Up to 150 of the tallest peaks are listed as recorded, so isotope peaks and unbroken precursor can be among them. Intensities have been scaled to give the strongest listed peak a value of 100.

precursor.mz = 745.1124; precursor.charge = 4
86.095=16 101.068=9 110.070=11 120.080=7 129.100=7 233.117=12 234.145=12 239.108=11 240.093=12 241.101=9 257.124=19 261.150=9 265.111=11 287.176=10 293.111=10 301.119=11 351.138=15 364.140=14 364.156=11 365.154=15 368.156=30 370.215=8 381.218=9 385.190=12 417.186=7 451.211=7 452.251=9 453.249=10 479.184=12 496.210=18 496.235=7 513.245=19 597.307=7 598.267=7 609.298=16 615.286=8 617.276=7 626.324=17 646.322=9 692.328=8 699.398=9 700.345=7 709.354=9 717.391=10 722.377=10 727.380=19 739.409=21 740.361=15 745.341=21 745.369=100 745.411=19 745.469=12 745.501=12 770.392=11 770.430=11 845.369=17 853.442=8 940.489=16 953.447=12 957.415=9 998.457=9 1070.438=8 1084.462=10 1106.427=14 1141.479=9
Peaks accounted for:
* 845.369 = y_7+
* 257.124 = b_2+
* 385.190 = b_3+
* 513.245 = b_4+
* 626.324 = b_5+
* 739.409 = b_6+
* 364.140 = y_6-NH3++
* 1084.462 = y_9-NH3+
* 368.156 = b_3-NH3+
* 496.210 = b_4-NH3+
* 609.298 = b_5-NH3+
* 722.377 = b_6-NH3+
* 86.095 = immonium L/I
* 110.070 = immonium H
Putative peptide: QQQQLLIQQQQQQQQQQTQQNHMS (0.90)
Modifications: none | Calculated mass: 2976.4220 Da | Precursor error: -0.5 ppm | Matched intensity: 27% | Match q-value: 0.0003 | Protein: Protein lin-7 homolog A (LIN7A, O14910) | Organism: Homo sapiens | Observed mass: 2976.420 Da | Order not fixed by the main ion series: I7-Q17, T18-S24

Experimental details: The origin of the sample is Homo sapiens. Tryptic peptides from 4 µg cell lysate, injected onto 2 m monolithic silica C18 capillary column (100 µm i.d.), 8 h gradient at 500 nL/min, TripleTOF 5600. Digestion of the proteins employed trypsin. Data acquired on TripleTOF 5600.